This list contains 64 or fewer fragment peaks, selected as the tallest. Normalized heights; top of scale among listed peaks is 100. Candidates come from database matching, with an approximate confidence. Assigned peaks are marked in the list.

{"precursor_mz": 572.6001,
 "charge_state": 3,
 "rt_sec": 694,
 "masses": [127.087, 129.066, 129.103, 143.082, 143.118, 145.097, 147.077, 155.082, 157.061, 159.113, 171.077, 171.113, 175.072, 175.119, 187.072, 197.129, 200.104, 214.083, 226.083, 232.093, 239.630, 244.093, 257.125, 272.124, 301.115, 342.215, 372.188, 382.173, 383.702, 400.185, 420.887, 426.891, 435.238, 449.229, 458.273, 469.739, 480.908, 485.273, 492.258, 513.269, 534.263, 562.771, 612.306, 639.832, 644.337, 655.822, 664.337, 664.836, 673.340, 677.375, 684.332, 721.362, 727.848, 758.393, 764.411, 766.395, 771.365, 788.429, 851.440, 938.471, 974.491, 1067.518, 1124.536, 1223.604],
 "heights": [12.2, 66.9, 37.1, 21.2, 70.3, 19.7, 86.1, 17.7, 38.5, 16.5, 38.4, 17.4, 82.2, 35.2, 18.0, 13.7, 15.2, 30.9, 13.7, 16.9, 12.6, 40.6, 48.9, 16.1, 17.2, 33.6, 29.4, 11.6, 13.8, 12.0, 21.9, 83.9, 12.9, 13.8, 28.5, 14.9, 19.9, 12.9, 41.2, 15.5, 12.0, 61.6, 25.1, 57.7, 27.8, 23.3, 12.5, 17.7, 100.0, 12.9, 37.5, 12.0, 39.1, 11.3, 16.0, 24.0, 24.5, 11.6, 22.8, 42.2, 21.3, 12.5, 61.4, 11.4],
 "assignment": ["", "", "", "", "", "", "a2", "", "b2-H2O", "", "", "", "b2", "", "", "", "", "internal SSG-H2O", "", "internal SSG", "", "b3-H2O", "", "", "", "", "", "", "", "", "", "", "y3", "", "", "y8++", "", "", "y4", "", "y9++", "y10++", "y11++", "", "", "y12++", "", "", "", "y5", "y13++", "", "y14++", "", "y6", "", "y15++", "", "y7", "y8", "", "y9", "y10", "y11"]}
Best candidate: SSSSGSVGESSSK[Carbamidomethyl]GPRY
Assignment confidence: 90%
Elemental formula: C68H110N22O30 | Mass error: +1.5 ppm | Backbone bonds with an ion: 13 of 16 | Protein: Keratin, type I cytoskeletal 10 (KRT10, P13645) | Location: 568-584 | Neutral mass: 1714.778 Da | Order taken from the database: P15-Y17

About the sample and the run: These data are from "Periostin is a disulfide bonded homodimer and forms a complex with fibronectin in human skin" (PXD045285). Taxonomy: Homo sapiens. Conditions of this sample: material: skin; fraction: lower gel band. Digestion enzyme: trypsin. Instrument: Orbitrap Eclipse; fragmentation: HCD.